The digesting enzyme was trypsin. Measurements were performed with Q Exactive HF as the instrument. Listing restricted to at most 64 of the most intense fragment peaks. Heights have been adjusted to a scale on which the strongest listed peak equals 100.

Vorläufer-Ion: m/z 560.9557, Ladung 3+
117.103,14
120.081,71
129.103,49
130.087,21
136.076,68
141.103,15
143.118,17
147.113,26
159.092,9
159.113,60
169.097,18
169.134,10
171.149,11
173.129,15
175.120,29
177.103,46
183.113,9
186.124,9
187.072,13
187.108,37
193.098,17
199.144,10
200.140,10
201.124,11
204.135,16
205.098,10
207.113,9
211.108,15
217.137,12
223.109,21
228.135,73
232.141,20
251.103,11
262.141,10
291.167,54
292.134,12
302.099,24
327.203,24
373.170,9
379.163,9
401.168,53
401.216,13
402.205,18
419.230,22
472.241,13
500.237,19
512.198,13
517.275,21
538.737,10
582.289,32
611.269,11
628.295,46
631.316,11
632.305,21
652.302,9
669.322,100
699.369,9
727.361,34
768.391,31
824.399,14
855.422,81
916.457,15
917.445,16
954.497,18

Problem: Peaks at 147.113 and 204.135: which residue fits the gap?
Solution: Observed difference: 57.022. Matching residue: glycine (G). Residue mass: 57.021.

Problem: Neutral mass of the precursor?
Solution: The value is 1679.845 Da, the product of (m/z − 1.00728) and 3.

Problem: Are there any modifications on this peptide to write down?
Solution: No, nothing to report.

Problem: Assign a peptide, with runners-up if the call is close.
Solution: VQVGEDVVSVSYQSGK [99%]

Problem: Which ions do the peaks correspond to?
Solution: y1 +K = 147.113; y2 +G = 204.135; y3 +S = 291.167; y4 +Q = 419.230; y5 +Y = 582.289; y6 +S = 669.322; y7 +V = 768.391; y8 +S = 855.422; y9 +V = 954.497; b2 +VQ = 228.135; b3 +V = 327.203; b6 +GED = 628.295; b7 +V = 727.361; y1-18 = 129.103; y1-17 = 130.087; y2-18 = 186.124; y2-17 = 187.108; y4-18 = 401.216; b2-17 = 211.108; b6-17 = 611.269; a2 = 200.140; a7 = 699.369; int(VV-28) = 171.149; int(GE) = 187.072; int(VV) = 199.144; int(SY-28) = 223.109; int(SY) = 251.103; int(GED) = 302.099; int(SYQ) = 379.163; int(VGED) = 401.168; Imm-Y = 136.076